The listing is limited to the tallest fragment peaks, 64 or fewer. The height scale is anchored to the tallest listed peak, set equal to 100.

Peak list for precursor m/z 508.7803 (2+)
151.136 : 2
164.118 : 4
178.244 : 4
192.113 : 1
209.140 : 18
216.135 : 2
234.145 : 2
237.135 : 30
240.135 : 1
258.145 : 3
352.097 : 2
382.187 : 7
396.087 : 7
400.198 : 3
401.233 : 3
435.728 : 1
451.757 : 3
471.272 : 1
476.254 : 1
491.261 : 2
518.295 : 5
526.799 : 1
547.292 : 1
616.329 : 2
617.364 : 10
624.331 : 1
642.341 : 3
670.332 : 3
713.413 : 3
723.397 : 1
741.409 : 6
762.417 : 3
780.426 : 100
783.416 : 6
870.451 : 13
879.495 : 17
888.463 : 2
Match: HVYVGNISK (99%)
Measured neutral mass: 1015.546 Da
Order taken from the database: G5-N6
Fragment annotation:
ion	m/z
a2	209.140
y2-H2O	216.135
y2	234.145
b2	237.135
b3-H2O	382.187
b3	400.198
b8²⁺	435.728
y5	518.295
y6	617.364
a6	642.341
b6	670.332
y7-H2O	762.417
y7	780.426
b7	783.416
b8	870.451
y8	879.495

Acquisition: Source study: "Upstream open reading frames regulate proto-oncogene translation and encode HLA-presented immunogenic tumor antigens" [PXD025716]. Source species: Homo sapiens. Sample details: material: CD34-enriched hematopoietic progenitor cells from mobilized blood; clinical group: benign (no hematological malignancy); extract: HLA class I peptides (W6/32 immunoaffinity); method: nano-LC-MS/MS, Orbitrap Fusion Lumos, CID, positive. A protease was not used on the sample before the peptides were measured. Peptides were fragmented with CID.